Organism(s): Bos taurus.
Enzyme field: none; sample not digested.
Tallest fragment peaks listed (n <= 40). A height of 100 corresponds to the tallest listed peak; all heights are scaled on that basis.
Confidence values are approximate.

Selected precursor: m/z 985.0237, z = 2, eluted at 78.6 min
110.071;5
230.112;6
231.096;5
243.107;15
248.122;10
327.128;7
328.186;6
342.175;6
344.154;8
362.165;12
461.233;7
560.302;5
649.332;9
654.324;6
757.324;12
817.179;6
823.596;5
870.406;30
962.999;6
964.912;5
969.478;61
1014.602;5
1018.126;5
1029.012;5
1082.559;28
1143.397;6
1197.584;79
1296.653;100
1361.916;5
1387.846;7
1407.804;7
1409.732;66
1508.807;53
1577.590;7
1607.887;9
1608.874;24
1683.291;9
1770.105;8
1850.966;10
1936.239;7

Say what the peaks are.
y2 +QT 248.122
y3 +N 362.165
y4 +V 461.233
y5 +V 560.302
b6 757.324
b7 +I 870.406
b8 +V 969.478
b9 +L 1082.559
b10 +D 1197.584
b11 +V 1296.653
b12 +L 1409.732
b13 +V 1508.807
y2-H2O 230.112
y2-NH3 231.096
y3-H2O 344.154
int(NQ) 243.107
int(DIV) 328.186
int(VNQ) 342.175
H immonium 110.071

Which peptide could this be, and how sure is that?
* HVNQYDIVLDVLVVNQT | very strong, 99%